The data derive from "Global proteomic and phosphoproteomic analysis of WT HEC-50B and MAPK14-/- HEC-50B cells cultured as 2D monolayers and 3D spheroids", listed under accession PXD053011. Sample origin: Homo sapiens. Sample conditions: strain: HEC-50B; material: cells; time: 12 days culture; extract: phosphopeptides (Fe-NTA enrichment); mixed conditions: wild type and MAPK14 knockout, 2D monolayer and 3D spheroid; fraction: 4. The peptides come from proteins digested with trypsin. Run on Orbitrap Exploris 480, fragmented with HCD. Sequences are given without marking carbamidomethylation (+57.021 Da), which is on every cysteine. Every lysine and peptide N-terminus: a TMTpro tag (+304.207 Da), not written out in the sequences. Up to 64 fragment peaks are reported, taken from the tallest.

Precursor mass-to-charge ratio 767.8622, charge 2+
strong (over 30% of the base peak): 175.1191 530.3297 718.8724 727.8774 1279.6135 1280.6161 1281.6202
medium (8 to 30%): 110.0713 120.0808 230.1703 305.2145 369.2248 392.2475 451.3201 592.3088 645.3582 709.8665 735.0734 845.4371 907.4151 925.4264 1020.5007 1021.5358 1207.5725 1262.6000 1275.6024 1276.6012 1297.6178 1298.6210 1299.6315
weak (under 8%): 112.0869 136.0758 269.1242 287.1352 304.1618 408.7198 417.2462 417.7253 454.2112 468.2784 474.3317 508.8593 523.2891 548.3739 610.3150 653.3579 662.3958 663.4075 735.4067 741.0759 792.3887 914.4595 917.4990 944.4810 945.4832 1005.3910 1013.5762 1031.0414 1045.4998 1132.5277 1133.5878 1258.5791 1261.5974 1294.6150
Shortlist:
1) SMS(+79.97)AEDLLER (confident)
Formula: C54[13C]7H105N14[15N]2O25PS; Mass error: +1.8 ppm; Intensity explained: 39%; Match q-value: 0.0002; Protein match: Protein Shroom3 (SHROOM3, Q8TF72); Position in protein: 1219-1228; Organism: Homo sapiens; Observed mass: 1533.710 Da; Stretches of unproven order: A4-E5
Annotated peaks:
| m/z | ion |
|---|---|
| 175.1191 | y1 |
| 304.1618 | y2 |
| 417.2462 | y3 |
| 530.3297 | y4 |
| 645.3582 | y5 |
| 845.4371 | y7 |
| 392.2475 | b1 |
| 523.2891 | b2 |
| 1005.3910 | b6 |
| 287.1352 | y2-NH3 |
| 914.4595 | y8-H3PO4 |
| 1045.4998 | y9-H3PO4 |
| 592.3088 | b3-H3PO4 |
| 792.3887 | b5-H3PO4 |
| 907.4151 | b6-H3PO4 |
| 1020.5007 | b7-H3PO4 |
| 1133.5878 | b8-H3PO4 |
| 718.8724 | precursor-H3PO4++ |
| 112.0869 | imm(R-NH3) |
| 305.2145 | cleaved tag |